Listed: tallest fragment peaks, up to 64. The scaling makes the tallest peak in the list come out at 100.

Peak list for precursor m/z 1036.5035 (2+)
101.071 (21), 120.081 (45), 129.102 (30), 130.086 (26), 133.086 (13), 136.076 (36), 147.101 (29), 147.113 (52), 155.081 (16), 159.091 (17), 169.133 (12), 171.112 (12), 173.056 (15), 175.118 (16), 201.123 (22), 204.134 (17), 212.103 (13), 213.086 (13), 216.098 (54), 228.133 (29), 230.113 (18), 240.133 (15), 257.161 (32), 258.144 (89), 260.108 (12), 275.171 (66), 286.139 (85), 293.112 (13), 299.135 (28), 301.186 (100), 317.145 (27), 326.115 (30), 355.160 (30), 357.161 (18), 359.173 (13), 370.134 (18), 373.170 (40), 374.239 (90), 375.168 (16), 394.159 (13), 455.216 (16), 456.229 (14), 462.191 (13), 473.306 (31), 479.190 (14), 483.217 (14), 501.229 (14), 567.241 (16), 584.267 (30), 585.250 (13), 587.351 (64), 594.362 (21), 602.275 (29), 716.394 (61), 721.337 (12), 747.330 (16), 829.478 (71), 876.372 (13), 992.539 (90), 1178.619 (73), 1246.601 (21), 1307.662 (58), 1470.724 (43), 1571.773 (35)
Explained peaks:
m/z 374.239: y3
m/z 992.539: y8
m/z 258.144: a3
m/z 286.139: b3
m/z 1178.619: y9
m/z 829.478: y7
m/z 275.171: y2
m/z 587.351: y5
m/z 716.394: y6
m/z 1307.662: y10
m/z 216.098: SQ internal
m/z 147.113: y1
m/z 1470.724: y11
m/z 373.170: b4
m/z 136.076: Imm-Y
m/z 1571.773: y12
m/z 257.161: y2-H2O
m/z 473.306: y4
m/z 129.102: y1-H2O
m/z 584.267: b6-H2O
m/z 355.160: b4-H2O
m/z 228.133: VQ internal
m/z 602.275: b6
m/z 299.135: SQT-H2O internal
m/z 317.145: SQT internal
m/z 130.086: y1-NH3
m/z 201.123: LS internal
m/z 101.071: Imm-Q
m/z 230.113: QT internal
m/z 159.091: Imm-W
m/z 747.330: b7-H2O
m/z 173.056: b2
m/z 483.217: b5-H2O
m/z 479.190: YEW internal
m/z 501.229: b5
m/z 585.250: b6-NH3
m/z 293.112: YE internal
m/z 876.372: b8-H2O
m/z 212.103: QT-H2O internal
m/z 394.159: TYE internal
m/z 171.112: GL internal
Assignment: DGLSQTYEWYLENVVQK - 99%
Mods: none
Molecular formula: C94H138N22O31
Calculated monoisotopic mass: 2070.9898 Da
Precursor error: +1.3 ppm
Intensity explained: 75%
Bond coverage: 15 of 16
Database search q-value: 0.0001
Measured neutral mass: 2070.992 Da
Residues whose order the peaks leave open: D1-G2

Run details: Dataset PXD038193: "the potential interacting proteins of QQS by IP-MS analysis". Species sampled: Arabidopsis thaliana. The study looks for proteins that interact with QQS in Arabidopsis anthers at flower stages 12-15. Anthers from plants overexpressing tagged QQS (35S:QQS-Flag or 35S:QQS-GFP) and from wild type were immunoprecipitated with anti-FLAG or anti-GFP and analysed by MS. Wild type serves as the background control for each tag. Sample conditions: material: anthers; time: flower stage 12-15; genotype: QQS overexpression (35S:QQS-Flag); extract: anti-FLAG immunoprecipitation. Digestion was done with trypsin. Instrument = LTQ; fragmentation = HCD.